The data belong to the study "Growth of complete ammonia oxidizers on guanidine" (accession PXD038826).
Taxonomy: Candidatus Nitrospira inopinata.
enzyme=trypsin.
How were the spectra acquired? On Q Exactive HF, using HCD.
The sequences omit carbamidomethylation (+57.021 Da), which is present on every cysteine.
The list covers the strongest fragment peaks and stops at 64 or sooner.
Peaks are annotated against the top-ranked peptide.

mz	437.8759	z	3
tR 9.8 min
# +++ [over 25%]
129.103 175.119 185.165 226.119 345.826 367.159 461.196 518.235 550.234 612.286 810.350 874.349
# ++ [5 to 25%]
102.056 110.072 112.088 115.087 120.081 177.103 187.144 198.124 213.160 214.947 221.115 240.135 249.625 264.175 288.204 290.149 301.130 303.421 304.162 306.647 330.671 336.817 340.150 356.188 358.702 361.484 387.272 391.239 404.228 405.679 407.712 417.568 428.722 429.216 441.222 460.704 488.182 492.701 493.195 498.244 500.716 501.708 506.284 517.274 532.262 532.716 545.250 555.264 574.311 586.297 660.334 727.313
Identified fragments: {"y1": 175.119, "y2": 304.162, "y3": 441.222, "y3 2+": 221.115, "y4": 498.244, "y4 2+": 249.625, "y5": 555.264, "y6": 612.286, "y6 2+": 306.647, "y7": 727.313, "y8": 874.349, "y9 2+": 501.708, "y10 2+": 550.234, "y10 3+": 367.159, "b2": 213.160, "y8-CH4SO": 810.350, "y9-H2O 2+": 492.701, "y9-NH3 2+": 493.195, "y10-CH4SO 2+": 518.235, "a2": 185.165, "internal-PQM(+15.99)D": 488.182, "Imm-E": 102.056, "Imm-H": 110.072, "Imm-R-NH3": 112.088}
Peptide call: LVPQM(+15.99)DGGGHER (99%)
Mods: oxidation on M5 | Calculated mass: 1310.6037 Da | Precursor mass error: +1.6 ppm | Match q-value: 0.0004 | Taxon: Candidatus Nitrospira | Order not shown by the fragments: L1-V2